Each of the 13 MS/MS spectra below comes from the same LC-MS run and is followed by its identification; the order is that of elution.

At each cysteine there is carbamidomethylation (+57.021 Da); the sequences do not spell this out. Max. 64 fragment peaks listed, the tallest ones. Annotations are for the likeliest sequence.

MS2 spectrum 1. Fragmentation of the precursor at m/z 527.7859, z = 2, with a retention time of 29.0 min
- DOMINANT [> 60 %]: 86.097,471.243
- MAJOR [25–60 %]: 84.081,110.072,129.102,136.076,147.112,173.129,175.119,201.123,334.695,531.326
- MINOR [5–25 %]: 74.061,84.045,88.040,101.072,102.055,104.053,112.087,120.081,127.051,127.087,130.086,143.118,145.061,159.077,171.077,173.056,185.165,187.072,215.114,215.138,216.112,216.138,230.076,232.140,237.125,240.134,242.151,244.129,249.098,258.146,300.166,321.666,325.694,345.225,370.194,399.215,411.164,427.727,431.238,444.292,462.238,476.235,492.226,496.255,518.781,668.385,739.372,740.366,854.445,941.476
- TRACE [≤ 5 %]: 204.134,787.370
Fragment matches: 86.10 L/I immonium | 471.24 y9(2+) | 334.70 y6(2+) | 110.07 H immonium | 531.33 y5 | 173.13 a2 | 175.12 y1 | 201.12 b2 | 668.39 y6 | 427.73 y8(2+) | 518.78 precursor-18(2+) | 232.14 y2 | 462.24 y9-18(2+) | 102.06 E immonium | 854.45 y8 | 240.13 b3-18 | 345.23 y3 | 941.48 y9 | 84.05 E-18 immonium | 444.29 y4 | 159.08 int. GE-28 | 258.15 b3 | 112.09 R-17 immonium | 399.22 y7(2+) | 325.69 y6-18(2+) | 145.06 int. SG | 215.11 y2-17 | 187.07 int. GE | 411.16 int. SGEH | 127.05 int. SG-18
Candidate: LSGEHSVIGR (confidence 99%)

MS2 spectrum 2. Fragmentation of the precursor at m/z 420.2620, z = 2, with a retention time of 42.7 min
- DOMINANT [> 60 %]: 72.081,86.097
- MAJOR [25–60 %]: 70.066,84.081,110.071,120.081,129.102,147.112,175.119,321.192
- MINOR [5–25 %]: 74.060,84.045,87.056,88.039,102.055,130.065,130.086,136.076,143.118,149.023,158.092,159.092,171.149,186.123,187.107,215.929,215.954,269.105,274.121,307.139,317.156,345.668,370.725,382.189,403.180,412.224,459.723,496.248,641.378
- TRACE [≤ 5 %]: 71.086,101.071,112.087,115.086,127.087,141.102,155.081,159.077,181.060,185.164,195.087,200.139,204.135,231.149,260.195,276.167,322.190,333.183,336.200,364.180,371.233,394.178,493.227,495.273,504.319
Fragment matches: 86.10 L/I immonium | 72.08 V immonium | 84.08 K-17 immonium | 129.10 y1-18 | 110.07 H immonium | 147.11 y1 | 321.19 y5(2+) | 130.09 y1-17 | 171.15 a2 | 641.38 y5 | 382.19 int. HML | 269.11 int. HM | 370.73 y6(2+) | 336.20 b3 | 504.32 y4 | 495.27 int. HMLL | 260.20 y2
Candidate: VVHMLLK (confidence 95%)

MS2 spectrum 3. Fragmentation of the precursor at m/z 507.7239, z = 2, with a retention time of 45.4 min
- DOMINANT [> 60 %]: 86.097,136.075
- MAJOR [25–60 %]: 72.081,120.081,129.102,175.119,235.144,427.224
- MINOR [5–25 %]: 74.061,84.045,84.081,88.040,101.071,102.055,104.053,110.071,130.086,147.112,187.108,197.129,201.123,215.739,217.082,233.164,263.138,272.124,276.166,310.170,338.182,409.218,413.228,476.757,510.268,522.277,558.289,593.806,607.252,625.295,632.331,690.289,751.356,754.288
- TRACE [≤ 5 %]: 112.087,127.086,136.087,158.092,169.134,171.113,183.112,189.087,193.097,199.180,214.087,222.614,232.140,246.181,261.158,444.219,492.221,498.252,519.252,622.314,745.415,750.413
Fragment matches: 86.10 L/I immonium | 120.08 F immonium | 175.12 y1 | 233.16 a2 | 607.25 y5 | 754.29 y6 | 88.04 D immonium | 690.29 y6-64 | 104.05 M immonium | 158.09 y1-17 | 261.16 b2 | 112.09 R-17 immonium | 492.22 y4
Candidate: LFM[Oxidation]DMADR (confidence 95%)
Probably co-isolated: RHEVPPHVYAITDTAYR, 4+, precursor 507.01. Ions: 338.18 y2 | 409.22 y3 | 510.27 y4 | 522.28 b4 | 625.30 y5

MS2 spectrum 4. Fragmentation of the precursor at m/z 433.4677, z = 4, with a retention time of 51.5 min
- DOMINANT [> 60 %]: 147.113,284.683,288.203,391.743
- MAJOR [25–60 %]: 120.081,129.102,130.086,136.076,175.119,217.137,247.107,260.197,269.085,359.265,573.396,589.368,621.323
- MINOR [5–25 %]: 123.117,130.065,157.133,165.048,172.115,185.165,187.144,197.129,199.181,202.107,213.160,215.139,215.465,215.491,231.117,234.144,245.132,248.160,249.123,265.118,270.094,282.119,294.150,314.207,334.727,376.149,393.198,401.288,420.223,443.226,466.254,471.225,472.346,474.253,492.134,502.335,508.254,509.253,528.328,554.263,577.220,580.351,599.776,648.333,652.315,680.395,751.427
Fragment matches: 147.11 y1 | 136.08 Y immonium | 129.10 y1-18 | 130.09 y1-17 | 393.20 y6(2+) | 648.33 y5 | 234.14 y2 | 420.22 y3
Candidate: LSGHSSYITHLDWSK (confidence 90%)

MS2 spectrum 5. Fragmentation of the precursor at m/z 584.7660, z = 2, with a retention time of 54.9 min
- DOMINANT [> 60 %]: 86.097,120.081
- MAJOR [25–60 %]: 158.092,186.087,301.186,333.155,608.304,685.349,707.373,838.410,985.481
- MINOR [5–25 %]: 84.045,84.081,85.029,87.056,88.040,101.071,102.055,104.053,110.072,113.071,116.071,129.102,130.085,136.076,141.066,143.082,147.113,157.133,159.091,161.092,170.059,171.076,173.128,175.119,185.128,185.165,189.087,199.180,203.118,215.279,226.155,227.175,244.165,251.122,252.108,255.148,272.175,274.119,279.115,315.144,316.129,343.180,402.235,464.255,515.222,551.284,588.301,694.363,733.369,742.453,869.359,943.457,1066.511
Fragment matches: 120.08 F immonium | 86.10 L/I immonium | 136.08 Y immonium | 129.10 y1-18 | 84.08 K-17 immonium | 159.09 W immonium | 147.11 y1 | 272.18 a2 | 110.07 H immonium | 88.04 D immonium | 869.36 y6 | 130.09 y1-17
Candidate: WLCDYHFK (confidence 85%)

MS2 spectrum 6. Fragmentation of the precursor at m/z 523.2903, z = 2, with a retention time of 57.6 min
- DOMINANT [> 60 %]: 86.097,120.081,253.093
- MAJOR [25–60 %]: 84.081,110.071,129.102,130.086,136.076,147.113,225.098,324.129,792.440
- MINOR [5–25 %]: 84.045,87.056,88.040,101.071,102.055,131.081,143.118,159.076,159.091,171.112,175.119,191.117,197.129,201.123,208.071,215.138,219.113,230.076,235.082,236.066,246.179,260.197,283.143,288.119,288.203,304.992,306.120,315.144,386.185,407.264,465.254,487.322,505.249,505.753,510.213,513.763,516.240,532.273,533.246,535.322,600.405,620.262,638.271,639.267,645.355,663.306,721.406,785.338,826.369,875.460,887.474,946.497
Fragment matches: 86.10 L/I immonium | 147.11 y1 | 129.10 y1-18 | 130.09 y1-17 | 84.08 K-17 immonium | 143.12 a2 | 171.11 b2 | 875.46 y8 | 487.32 y5 | 946.50 y9 | 600.41 y6 | 246.18 y2 | 88.04 D immonium
Candidate: VADCLGALVK (confidence 99%)

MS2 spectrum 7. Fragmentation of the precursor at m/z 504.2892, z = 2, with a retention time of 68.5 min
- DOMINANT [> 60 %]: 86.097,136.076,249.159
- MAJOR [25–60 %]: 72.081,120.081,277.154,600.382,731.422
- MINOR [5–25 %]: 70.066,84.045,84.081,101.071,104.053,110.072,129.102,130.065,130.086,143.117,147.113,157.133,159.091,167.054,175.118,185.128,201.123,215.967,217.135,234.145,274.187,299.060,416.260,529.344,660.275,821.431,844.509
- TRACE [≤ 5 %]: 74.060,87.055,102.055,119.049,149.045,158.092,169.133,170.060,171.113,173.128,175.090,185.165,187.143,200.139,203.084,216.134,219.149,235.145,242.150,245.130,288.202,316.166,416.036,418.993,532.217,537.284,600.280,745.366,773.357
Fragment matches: 136.08 Y immonium | 86.10 L/I immonium | 249.16 a2 | 731.42 y6 | 600.38 y5 | 277.15 b2 | 157.13 int. AL-28 | 175.12 y1 | 529.34 y4 | 104.05 M immonium | 844.51 y7 | 84.05 Q-17 immonium | 416.26 y3 | 101.07 Q immonium | 217.14 int. LM-28 | 185.13 int. AL | 242.15 int. LQ | 245.13 int. LM | 158.09 y1-17 | 288.20 y2 | 203.08 int. MA | 175.09 int. MA-28 | 316.17 int. LMA
Candidate: YLMALQIR (confidence 99%)

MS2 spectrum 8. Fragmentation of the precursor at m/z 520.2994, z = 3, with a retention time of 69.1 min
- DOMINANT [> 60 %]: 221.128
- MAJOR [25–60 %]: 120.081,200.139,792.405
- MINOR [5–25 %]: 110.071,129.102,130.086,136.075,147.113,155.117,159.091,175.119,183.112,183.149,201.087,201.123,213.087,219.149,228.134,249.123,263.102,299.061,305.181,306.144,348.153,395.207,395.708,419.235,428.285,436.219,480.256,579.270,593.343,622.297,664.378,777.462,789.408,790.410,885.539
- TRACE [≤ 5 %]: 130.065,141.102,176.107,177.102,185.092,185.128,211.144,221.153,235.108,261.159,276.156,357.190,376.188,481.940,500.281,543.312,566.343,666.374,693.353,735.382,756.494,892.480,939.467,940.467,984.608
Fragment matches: 120.08 F immonium | 200.14 a2 | 129.10 y1-18 | 147.11 y1 | 885.54 y8 | 348.15 int. AEF | 428.29 y4 | 130.09 y1-17 | 201.12 y2-17 | 228.13 b2 | 756.49 y7 | 666.37 y12(2+) | 984.61 y9 | 566.34 y10(2+) | 376.19 int. EFV
Candidate: NIAEFVETVKPIAK (confidence 99%)
Probably co-isolated: TFGIWMGTK, 2+, precursor 520.77. Ions: 249.12 b2 | 305.18 y3 | 306.14 b3 | 436.22 y4 | 622.30 y5 | 735.38 y6 | 792.41 y7

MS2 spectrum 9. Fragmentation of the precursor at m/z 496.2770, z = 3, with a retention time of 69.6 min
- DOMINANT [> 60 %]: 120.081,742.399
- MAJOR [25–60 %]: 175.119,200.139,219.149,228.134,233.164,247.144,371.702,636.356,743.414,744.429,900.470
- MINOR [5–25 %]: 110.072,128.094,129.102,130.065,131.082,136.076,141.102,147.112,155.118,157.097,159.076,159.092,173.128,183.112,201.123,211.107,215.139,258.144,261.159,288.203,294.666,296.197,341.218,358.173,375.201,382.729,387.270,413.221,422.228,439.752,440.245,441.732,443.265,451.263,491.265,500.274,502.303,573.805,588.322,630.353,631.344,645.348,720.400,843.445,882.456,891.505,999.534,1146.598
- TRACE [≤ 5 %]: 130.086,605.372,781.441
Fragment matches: 120.08 F immonium | 742.40 y6 | 228.13 b2 | 219.15 int. FV-28 | 371.70 y6(2+) | 900.47 y8 | 175.12 y1 | 200.14 a2 | 233.16 int. LF-28 | 247.14 int. FV | 129.10 int. VG-28 | 441.73 y8-18(2+) | 261.16 int. LF | 999.53 y9 | 211.11 b2-17 | 375.20 int. NLF | 110.07 H immonium | 341.22 b3 | 630.35 y11(2+) | 294.67 y4(2+) | 645.35 y5 | 500.27 y9(2+) | 136.08 Y immonium | 491.27 y9-18(2+) | 288.20 y2 | 413.22 y7-18(2+) | 451.26 y3 | 588.32 y4 | 157.10 int. VG | 1146.60 y10 | 573.81 y10(2+) | 131.08 int. GT-28 | 159.08 int. GT | 422.23 y7(2+) | 843.45 y7 | 258.14 int. VGT
Candidate: INLFVGTPGHYLR (confidence 99%)

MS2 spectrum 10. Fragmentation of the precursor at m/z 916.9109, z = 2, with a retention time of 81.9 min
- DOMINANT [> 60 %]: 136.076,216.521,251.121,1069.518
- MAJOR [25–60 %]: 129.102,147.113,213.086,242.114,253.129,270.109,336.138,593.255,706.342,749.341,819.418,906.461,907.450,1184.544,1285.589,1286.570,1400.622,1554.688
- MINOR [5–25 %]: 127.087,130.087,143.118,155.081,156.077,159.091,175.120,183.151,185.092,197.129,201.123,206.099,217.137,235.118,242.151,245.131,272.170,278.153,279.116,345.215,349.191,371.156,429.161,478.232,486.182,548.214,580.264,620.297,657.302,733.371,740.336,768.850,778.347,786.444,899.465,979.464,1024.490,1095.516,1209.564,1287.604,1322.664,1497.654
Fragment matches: 251.12 a2 | 136.08 Y immonium | 1069.52 y9 | 906.46 y8 | 593.26 y5 | 270.11 int. GPD | 1184.54 y10 | 1554.69 y14 | 336.14 b3 | 1285.59 y11 | 129.10 y1-18 | 749.34 y13(2+) | 706.34 y6 | 147.11 y1 | 819.42 y7 | 1400.62 y12 | 213.09 int. PD | 478.23 y4 | 130.09 y1-17 | 768.85 y14-18(2+) | 429.16 int. PDTD | 127.09 int. GP-28 | 349.19 y3 | 1497.65 y13 | 185.09 int. PD-28 | 155.08 int. GP | 279.12 b2 | 201.12 int. SL | 278.15 y2 | 740.34 y13-18(2+) | 548.21 b5 | 371.16 int. GPDT
Candidate: MFGPDTDYSLIDEAMK (confidence 99%)

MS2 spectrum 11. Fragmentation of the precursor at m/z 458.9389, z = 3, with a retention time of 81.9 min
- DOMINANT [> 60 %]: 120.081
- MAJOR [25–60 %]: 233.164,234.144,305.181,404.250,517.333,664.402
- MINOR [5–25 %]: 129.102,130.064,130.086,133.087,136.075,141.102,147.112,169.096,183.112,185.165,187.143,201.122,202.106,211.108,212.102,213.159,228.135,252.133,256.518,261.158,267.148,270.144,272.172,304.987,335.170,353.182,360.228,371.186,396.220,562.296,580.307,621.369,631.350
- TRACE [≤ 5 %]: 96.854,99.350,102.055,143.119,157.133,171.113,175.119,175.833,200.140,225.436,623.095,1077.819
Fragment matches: 120.08 F immonium | 404.25 y4 | 305.18 y3 | 664.40 y6 | 517.33 y5 | 233.16 int. LF-28 | 234.14 y2 | 147.11 y1 | 169.10 int. PA | 228.14 b2 | 129.10 y1-18 | 261.16 int. LF | 252.13 int. PAT-18 | 141.10 int. PA-28 | 213.16 int. IV | 580.31 b6-18 | 185.17 int. IV-28 | 130.09 y1-17 | 270.14 int. PAT | 211.11 b2-17 | 360.23 int. FIV | 212.10 int. NP | 396.22 b4 | 200.14 a2 | 171.11 int. VA | 143.12 int. VA-28
Candidate: LNPATTLFIVASK (confidence 99%)

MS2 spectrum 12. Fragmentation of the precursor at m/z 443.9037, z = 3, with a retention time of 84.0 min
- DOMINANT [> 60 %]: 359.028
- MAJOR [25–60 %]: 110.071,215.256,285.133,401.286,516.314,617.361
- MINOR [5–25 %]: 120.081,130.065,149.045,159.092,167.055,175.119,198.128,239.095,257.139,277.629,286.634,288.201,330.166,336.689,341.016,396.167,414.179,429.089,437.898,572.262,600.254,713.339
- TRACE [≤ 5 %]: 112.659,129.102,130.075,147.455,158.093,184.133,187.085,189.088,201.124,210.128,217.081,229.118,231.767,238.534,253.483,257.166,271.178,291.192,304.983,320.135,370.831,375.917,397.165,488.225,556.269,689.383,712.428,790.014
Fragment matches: 617.36 y5 | 516.31 y4 | 110.07 H immonium | 285.13 b2 | 401.29 y3 | 175.12 y1 | 600.25 b4 | 396.17 b3-18 | 288.20 y2 | 159.09 W immonium | 414.18 b3 | 120.08 F immonium | 257.14 a2 | 572.26 a4 | 437.90 precursor-18(3+) | 330.17 int. LTD | 713.34 b5 | 712.43 y6-18 | 271.18 y2-17 | 158.09 y1-17 | 229.12 int. DI | 217.08 int. TD | 189.09 int. TD-28 | 201.12 int. DI-28
Candidate: HFEWLTDIIR (confidence 99%)

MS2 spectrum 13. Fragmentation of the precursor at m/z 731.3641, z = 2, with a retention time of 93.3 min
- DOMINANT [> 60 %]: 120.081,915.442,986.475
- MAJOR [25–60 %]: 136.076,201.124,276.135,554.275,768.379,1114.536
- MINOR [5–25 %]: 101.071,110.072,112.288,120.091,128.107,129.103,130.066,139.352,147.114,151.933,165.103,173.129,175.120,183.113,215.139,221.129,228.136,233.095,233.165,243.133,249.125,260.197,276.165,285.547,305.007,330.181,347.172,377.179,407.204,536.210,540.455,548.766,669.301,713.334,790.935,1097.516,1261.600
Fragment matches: 120.08 F immonium | 986.48 y8 | 915.44 y7 | 554.28 y4 | 276.14 int. FQ | 1114.54 y9 | 768.38 y6 | 201.12 b2 | 173.13 a2 | 669.30 y5 | 175.12 y1 | 1261.60 y10 | 1097.52 y9-17 | 249.13 int. TF | 101.07 Q immonium | 221.13 int. TF-28 | 347.17 int. FQA | 407.20 y3 | 330.18 b3-18 | 183.11 b2-18 | 548.77 y9-18(2+) | 377.18 int. TFQ | 276.17 y2 | 233.10 int. MT
Candidate: VTFQAFVDFMTR (confidence 99%)

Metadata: The digestion used trypsin. The instrument in this experiment was Q Exactive HF-X; ions were fragmented by HCD.